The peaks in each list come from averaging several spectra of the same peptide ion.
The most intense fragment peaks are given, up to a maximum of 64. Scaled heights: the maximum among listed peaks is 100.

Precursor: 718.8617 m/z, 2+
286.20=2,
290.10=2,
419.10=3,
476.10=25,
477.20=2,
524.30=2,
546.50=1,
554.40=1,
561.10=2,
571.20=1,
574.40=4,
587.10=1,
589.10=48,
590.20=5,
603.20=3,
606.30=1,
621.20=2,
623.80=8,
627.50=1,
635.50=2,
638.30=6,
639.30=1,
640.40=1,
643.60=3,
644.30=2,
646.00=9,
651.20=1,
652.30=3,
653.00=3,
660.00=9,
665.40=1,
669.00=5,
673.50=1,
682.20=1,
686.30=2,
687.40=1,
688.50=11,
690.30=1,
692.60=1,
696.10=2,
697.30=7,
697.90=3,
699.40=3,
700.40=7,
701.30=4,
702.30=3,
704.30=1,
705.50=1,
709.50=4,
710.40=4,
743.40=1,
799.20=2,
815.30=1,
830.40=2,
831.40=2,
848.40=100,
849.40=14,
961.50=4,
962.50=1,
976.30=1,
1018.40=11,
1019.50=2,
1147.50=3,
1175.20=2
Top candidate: STETGIAVEMRSR (probable, 95%)
Mods: none; Calculated mass: 1435.7089 Da
Fragment matches: 419.10 = b4+, 476.10 = b5+, 477.20 = b5+ isotope, 589.10 = b6+, 590.20 = b6+ isotope, 660.00 = b7+, 848.40 = y7+, 849.40 = y7+ isotope, 961.50 = y8+, 962.50 = y8+ isotope, 1018.40 = y9+, 1147.50 = a11+

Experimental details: The biological material was derived from Rattus norvegicus. Fragmentation: CID. MS2 resolution: low (0.5 m/z tolerance).